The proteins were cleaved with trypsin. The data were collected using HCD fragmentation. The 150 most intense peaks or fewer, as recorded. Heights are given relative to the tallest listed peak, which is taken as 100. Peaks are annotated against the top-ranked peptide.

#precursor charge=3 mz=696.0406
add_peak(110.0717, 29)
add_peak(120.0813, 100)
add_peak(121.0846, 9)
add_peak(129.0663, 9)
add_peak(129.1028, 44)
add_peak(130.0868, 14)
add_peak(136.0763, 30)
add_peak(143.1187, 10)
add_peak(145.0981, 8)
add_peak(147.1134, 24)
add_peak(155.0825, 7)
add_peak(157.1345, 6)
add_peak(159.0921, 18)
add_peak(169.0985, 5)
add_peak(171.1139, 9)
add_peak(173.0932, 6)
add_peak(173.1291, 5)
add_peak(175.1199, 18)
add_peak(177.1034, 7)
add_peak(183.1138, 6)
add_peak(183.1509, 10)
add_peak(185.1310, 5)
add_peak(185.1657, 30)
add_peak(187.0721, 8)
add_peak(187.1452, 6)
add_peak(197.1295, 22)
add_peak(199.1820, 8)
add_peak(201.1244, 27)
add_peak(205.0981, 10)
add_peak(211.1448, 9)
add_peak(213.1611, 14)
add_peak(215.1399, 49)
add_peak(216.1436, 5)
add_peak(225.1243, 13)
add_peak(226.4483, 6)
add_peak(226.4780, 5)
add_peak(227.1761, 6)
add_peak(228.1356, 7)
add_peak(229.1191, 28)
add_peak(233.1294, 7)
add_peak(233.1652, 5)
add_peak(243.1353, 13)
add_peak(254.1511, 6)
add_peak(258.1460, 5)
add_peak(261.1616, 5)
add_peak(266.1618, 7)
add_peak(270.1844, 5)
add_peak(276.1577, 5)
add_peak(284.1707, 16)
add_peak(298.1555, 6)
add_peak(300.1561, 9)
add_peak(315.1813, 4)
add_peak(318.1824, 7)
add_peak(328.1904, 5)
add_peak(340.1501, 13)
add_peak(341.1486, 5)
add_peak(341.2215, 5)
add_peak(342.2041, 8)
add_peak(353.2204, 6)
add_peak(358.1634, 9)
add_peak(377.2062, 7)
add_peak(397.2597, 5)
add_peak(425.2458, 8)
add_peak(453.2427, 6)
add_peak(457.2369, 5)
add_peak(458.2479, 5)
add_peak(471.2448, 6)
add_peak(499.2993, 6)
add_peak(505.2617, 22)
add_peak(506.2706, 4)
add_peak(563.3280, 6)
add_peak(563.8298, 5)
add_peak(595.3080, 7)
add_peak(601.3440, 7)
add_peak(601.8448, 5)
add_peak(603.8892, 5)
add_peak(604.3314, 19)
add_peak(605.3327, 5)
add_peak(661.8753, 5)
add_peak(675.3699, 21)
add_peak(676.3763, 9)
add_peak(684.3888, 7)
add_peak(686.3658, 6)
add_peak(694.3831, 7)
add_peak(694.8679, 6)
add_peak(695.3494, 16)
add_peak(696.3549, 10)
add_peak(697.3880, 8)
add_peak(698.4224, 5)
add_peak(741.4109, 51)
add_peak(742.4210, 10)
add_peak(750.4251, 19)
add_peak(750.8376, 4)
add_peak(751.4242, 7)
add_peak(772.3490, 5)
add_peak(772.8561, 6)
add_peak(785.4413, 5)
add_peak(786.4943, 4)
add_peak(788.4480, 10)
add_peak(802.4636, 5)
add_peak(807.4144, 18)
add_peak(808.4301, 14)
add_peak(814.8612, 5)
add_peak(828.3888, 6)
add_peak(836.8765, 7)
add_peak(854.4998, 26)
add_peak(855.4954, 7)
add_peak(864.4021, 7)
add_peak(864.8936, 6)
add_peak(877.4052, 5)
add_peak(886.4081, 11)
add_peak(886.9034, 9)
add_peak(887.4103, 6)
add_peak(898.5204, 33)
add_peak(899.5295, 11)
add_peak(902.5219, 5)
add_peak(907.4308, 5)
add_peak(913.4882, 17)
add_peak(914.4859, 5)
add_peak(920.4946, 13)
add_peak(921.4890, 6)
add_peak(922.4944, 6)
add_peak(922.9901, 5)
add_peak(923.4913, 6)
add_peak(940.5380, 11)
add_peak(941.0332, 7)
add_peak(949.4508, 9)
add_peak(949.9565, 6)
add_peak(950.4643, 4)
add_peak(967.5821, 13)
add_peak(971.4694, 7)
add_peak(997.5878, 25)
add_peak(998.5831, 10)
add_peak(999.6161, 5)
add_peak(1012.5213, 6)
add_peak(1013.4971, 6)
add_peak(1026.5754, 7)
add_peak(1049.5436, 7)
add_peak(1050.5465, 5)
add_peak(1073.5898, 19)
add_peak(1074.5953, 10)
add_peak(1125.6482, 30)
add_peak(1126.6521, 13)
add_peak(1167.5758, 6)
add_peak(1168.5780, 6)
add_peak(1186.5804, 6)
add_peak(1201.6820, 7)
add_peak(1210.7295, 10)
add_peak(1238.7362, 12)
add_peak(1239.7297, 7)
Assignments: 147.1134 y1 +K, 276.1577 y2 +E, 377.2062 y3 +T, 505.2617 y5 +GA, 604.3314 y6 +V, 675.3699 y7 +A, 788.4480 y8 +L, 1073.5898 y11 +GDI, 1201.6820 y12 +K, 601.3440 y12^2, 694.3831 y13^2 +W, 808.4301 y15^2 +VE, 243.1353 b2 +EI, 358.1634 b3 +D, 471.2448 b4 +L, 129.1028 y1-H2O, 130.0868 y1-NH3, 258.1460 y2-H2O, 913.4882 y17-H2O^2, 225.1243 b2-H2O, 340.1501 b3-H2O, 453.2427 b4-H2O, 1167.5758 b10-H2O, 215.1399 a2, 228.1356 internal AVG, 328.1904 internal DLV, 341.2215 internal LAVG, 342.2041 internal IDL, 159.0921 imm W, 216.1436 a2+i, 601.8448 y12^2+i, 605.3327 y6+i, 676.3763 y7+i, 1074.5953 y11+i, 1168.5780 b10-H2O+i
First choice: EIDLVEWKGDILAVGATEK
Estimated probability: 0.99
Chemical formula: C94H152N22O31
Monoisotopic mass: 2085.0994 Da
Share of listed intensity explained: 27%
Backbone bonds with an ion: 13 of 18
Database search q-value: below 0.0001
Measured neutral mass: 2085.100 Da
Order not fixed by the main ion series: E1-I2, V5-E6, G9-I11, G15-A16